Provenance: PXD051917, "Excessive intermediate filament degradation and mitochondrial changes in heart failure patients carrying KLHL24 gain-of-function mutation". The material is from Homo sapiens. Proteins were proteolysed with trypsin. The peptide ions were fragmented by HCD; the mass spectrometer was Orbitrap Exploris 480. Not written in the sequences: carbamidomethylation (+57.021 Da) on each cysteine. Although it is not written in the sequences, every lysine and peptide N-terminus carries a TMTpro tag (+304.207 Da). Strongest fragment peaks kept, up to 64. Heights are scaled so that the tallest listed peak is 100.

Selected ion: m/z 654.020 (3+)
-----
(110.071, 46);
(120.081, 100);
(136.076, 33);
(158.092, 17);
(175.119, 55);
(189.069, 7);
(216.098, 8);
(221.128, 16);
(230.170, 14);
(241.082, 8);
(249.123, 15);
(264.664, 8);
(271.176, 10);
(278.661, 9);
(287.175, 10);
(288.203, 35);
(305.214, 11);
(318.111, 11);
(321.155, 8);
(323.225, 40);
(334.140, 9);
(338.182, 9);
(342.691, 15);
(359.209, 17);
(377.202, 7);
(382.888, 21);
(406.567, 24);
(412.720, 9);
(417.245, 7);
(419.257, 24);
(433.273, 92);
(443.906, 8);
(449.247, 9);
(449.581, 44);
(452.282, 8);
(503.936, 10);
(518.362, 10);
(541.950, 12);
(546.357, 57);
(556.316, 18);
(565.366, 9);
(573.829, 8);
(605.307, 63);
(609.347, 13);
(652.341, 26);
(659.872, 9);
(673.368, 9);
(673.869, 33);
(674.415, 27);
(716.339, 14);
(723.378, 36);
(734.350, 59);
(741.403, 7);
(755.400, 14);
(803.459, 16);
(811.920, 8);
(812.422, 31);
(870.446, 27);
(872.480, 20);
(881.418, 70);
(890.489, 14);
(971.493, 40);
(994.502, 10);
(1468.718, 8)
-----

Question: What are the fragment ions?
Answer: 175.119 is y1 +R | 338.182 is y2 +Y | 652.341 is y5 +SQV | 723.378 is y6 +A | 870.446 is y7 +F | 971.493 is y8 +T | 433.273 is b1 +Q | 546.357 is b2 +I | 674.415 is b3 +Q | 803.459 is b4 +E | 890.489 is b5 +S | 158.092 is y1-NH3 | 321.155 is y2-NH3 | 872.480 is b5-H2O | 518.362 is a2 | 216.098 is int. SQ | 221.128 is int. TF-CO | 249.123 is int. TF | 120.081 is F immonium | 136.076 is Y immonium | 305.214 is tag ion

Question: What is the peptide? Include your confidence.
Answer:
* QIQESVTFASQVYR, 0.99

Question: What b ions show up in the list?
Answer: b1, b2, b3, b4 and b5.

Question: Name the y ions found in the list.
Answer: y1, y2, y5, y6, y7 and y8.

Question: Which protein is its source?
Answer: Ankyrin-2 (ANK2, Q01484), residues 1306 to 1319.

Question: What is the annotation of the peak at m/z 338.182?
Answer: m/z 338.182 = y2; the last 2 residues (YR), charge 1+.